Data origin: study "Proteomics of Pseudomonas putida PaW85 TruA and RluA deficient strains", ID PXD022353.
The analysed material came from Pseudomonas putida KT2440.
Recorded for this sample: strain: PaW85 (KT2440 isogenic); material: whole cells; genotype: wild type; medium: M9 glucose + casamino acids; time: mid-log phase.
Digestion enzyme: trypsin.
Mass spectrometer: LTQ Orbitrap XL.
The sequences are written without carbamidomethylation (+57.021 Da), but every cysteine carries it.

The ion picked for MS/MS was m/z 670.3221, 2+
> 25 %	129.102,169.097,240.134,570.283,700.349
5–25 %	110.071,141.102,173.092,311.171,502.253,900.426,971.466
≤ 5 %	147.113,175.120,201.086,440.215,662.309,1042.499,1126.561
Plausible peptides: {"AEPAAAEPTPEEK": 0.99}
Mods: none; Formula: C57H90N14O23; Theoretical neutral mass: 1338.6303 Da; Precursor error: -0.5 ppm; Matched intensity: 95%; From protein: DUF748 domain-containing protein (PP_4704, Q88DW4); Position in protein: 344-356; Species: Pseudomonas putida; Residues whose order the peaks leave open: A1-E2, A6-E7, P8-T9, P10-E12
Annotation:
129.102 → y1-H2O
141.102 → internal PA-CO
147.113 → y1
169.097 → internal PA
173.092 → a2
201.086 → b2
240.134 → internal PAA
311.171 → internal PAAA
440.215 → b5
502.253 → y4
570.283 → y11++
700.349 → y6
900.426 → y8
971.466 → y9
1042.499 → y10